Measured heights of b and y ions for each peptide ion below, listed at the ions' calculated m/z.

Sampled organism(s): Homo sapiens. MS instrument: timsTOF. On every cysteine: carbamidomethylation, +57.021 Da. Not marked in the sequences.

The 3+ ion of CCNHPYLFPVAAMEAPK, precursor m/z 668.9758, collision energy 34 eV
244.166 [391] y2
286.589 [558] b4 2+
315.203 [450] y3
321.069 [433] b2
408.718 [891] y8 2+
416.647 [749] b6 2+
435.112 [624] b3
444.245 [100] y4
457.244 [916] y9 2+
473.189 [624] b7 2+
530.778 [907] y10 2+
572.170 [807] b4
575.286 [891] y5
595.250 [999] b9 2+
646.323 [416] y6
717.360 [991] y7
717.378 [558] y13 2+
816.428 [208] y8
832.286 [824] b6
913.481 [516] y9
945.371 [741] b7
1060.550 [166] y10
1092.439 [450] b8

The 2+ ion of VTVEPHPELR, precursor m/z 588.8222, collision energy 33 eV
288.203 [496] y2
300.192 [694] b3
429.234 [299] b4
514.298 [465] y4
651.357 [401] y5
663.346 [509] b6
748.410 [999] y6
877.453 [414] y7
976.521 [274] y8
1002.525 [248] b9
1077.569 [159] y9

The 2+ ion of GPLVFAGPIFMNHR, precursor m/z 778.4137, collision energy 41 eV
268.166 [951] b3
367.234 [241] b4
426.221 [590] y3
514.302 [530] b5
557.261 [554] y4
585.340 [554] b6
642.361 [325] b7
704.330 [241] y5
817.414 [301] y6
914.466 [915] y7
971.488 [999] y8
1042.525 [759] y9
1189.594 [842] y10
1288.662 [782] y11
1401.746 [289] y12

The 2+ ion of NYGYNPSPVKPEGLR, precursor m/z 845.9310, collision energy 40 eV
278.114 [593] b2
498.198 [720] b4
571.320 [999] y5
612.241 [662] b5
895.536 [906] y8
1079.621 [453] y10
1120.542 [128] b10
1356.727 [569] y12
1413.749 [105] y13

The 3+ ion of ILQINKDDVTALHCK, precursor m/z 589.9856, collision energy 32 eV
227.175 [140] b2
307.143 [456] y2
355.234 [120] b3
365.189 [665] y6 2+
414.723 [157] y7 2+
444.202 [506] y3
468.318 [202] b4
557.286 [364] y4
582.361 [167] b5
593.798 [197] y10 2+
628.324 [782] y5
650.819 [237] y11 2+
707.361 [409] y12 2+
729.371 [638] y6
731.407 [110] b13 2+
771.391 [999] y13 2+
811.422 [179] b14 2+
827.933 [287] y14 2+
828.440 [463] y7
940.510 [426] b8
943.467 [441] y8
1039.578 [140] b9
1058.494 [316] y9
1186.589 [120] y10
1211.663 [179] b11
1300.631 [132] y11

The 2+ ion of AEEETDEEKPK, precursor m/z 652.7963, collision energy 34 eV
372.261 [999] y3
501.303 [547] y4
560.220 [706] b5
804.289 [412] b7
846.420 [380] y7
975.463 [214] y8
1104.505 [491] y9

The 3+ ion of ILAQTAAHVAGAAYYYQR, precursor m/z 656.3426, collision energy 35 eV
303.178 [576] y2
466.241 [558] y3
496.235 [882] y8 2+
527.319 [387] b5
581.288 [513] y10 2+
588.330 [783] b13 2+
629.304 [486] y4
649.817 [819] y11 2+
771.378 [351] y14 2+
792.367 [567] y5
806.452 [297] b8
835.408 [225] y15 2+
863.405 [810] y6
870.926 [999] y16 2+
927.468 [261] y17 2+
934.442 [396] y7
991.463 [432] y8
1062.500 [441] y9
1161.569 [378] y10
1175.653 [315] b13
1298.628 [450] y11

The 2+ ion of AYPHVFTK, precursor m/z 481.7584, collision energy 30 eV
248.160 [211] y2
395.229 [522] y3
469.219 [167] b4
494.297 [419] y4
568.288 [159] b5
631.356 [372] y5
715.356 [90] b6
728.409 [999] y6
816.404 [292] b7

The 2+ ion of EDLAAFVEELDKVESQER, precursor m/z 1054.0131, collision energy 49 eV
358.161 [456] b3
429.198 [818] b4
500.235 [612] b5
519.252 [327] y4
647.304 [190] b6
746.372 [327] b7
747.363 [379] y6
875.415 [706] b8
875.458 [620] y7
1004.457 [190] b9
1103.569 [999] y9
1361.654 [482] y11
1460.723 [422] y12
1678.828 [456] y14

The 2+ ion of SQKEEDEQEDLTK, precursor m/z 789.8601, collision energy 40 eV
216.098 [885] b2
248.160 [570] y2
344.193 [447] b3
473.235 [605] b4
476.271 [631] y4
602.278 [999] b5
605.314 [736] y5
717.305 [500] b6
733.373 [175] y6
846.348 [272] b7
862.415 [639] y7
974.406 [307] b8
977.442 [298] y8
1103.449 [79] b9
1106.485 [430] y9
1218.476 [657] b10
1235.527 [473] y10
1331.560 [272] b11
1363.622 [202] y11

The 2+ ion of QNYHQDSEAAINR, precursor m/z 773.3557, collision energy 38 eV
289.162 [839] y2
402.246 [389] y3
406.172 [583] b3
543.231 [493] b4
671.290 [715] b5
760.395 [999] y7
786.317 [62] b6
875.422 [368] y8
1003.480 [305] y9